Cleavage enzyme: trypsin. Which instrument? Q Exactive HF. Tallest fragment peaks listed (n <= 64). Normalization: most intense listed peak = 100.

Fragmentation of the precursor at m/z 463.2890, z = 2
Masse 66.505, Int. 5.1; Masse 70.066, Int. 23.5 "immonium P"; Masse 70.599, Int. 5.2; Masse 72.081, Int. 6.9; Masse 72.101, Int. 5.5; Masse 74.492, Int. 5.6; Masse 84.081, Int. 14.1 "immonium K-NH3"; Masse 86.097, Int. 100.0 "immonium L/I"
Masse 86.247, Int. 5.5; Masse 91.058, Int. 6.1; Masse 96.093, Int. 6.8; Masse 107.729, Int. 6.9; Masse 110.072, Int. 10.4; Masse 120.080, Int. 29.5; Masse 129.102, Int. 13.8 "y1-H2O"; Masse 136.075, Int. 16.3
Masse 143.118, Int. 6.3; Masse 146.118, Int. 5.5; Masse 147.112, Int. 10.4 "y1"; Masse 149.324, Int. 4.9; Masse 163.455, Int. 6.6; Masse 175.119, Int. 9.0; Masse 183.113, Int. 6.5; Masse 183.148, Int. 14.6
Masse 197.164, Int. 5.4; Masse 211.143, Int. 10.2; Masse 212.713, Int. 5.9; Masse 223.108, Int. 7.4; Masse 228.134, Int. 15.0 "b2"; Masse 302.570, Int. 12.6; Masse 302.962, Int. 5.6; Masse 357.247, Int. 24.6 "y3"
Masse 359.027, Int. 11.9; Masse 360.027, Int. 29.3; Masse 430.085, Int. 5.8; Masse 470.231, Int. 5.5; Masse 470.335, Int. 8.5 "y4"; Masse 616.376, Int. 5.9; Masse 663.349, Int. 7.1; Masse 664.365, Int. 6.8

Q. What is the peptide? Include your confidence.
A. LNLDIPLK - fairly high

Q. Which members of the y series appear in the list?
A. y1, y3 and y4.